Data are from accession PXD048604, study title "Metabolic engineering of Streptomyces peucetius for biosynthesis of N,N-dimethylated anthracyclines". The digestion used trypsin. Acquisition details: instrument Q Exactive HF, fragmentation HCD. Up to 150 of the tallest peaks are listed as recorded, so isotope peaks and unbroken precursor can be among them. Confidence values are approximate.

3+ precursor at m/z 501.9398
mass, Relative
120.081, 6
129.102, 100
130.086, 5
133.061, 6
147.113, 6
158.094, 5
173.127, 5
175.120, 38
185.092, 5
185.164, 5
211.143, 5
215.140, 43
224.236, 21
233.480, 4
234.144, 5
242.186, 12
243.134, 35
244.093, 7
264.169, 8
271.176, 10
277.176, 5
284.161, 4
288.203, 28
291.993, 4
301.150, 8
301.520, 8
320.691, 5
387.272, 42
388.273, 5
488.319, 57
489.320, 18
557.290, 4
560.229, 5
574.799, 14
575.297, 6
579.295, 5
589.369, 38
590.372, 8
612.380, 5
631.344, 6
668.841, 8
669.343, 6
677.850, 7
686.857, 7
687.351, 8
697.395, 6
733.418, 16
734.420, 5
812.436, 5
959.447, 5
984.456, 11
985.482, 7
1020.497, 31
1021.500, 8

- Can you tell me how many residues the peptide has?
  The peptide is 14 residues long.

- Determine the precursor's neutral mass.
  1502.798 Da. Working: subtract the proton mass 1.00728 from the m/z, then multiply by 3.

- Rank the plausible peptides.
  1. IELKGDDGSTTVLR, 99%

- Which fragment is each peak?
  158.094 (y1-NH3), 175.120 (y1), 215.140 (a2), 234.144 (b4-NH3 2+), 242.186 (int(LK)), 243.134 (b2), 271.176 (b5 2+), 288.203 (y2), 301.150 (int(KGD)), 387.272 (y3), 388.273 (y3 isotope), 488.319 (y4), 489.320 (y4 isotope), 574.799 (y11 2+), 575.297 (y11 2+ isotope), 589.369 (y5), 590.372 (y5 isotope), 631.344 (y12 2+), 686.857 (y13-H2O 2+), 687.351 (y13-NH3 2+), 733.418 (y7), 734.420 (y7 isotope), 1020.497 (y10), 1021.500 (y10 isotope)

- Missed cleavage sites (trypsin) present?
  No cut occurred after K4, so the count is 1.

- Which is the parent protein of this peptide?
  Isocitrate dehydrogenase [NADP] (OGH68_02870, A0ABY6I0M4), residues 198 to 211.

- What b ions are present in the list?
  b2 and b5.